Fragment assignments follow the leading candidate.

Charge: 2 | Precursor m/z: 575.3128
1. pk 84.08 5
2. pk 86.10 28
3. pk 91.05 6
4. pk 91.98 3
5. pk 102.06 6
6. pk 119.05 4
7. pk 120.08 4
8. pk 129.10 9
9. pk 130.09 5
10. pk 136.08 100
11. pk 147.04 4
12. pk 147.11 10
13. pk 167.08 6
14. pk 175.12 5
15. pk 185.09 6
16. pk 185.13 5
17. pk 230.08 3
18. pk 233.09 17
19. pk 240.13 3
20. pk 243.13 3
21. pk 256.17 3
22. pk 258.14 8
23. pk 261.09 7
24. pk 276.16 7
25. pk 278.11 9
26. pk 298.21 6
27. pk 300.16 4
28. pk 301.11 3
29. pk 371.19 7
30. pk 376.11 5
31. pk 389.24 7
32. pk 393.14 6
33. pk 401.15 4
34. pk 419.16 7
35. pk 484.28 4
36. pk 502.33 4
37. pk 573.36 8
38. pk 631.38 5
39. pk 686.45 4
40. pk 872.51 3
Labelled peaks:
* 147.11 = y1
* 276.16 = y2
* 389.24 = y3
* 502.33 = y4
* 573.36 = y5
* 686.45 = y6
* 872.51 = y8
* 278.11 = b2
* 393.14 = b3
* 129.10 = y1-H2O
* 130.09 = y1-NH3
* 258.14 = y2-H2O
* 261.09 = b2-NH3
* 376.11 = b3-NH3
* 185.13 = int. AI
* 230.08 = int. ND
* 243.13 = int. IE
* 256.17 = int. AIA
* 298.21 = int. IAL
* 300.16 = int. DAI
* 301.11 = int. NDA
* 371.19 = int. DAIA
* 84.08 = immonium K-NH3
* 86.10 = immonium L/I
* 102.06 = immonium E
* 136.08 = immonium Y
Shortlist: {"YNDAIALIEK": "secure"}
PTMs: none | Formula: C52H84N12O17 | Mass error: +2.9 ppm | Backbone bonds with an ion: 8 of 9 | Precursor neutral mass: 1148.611 Da

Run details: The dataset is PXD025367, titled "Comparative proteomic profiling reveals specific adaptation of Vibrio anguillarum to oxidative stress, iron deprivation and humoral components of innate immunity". Organism(s): Vibrio anguillarum. Digestion was done with trypsin. For these measurements the instrument was Q Exactive and fragmentation was done by HCD.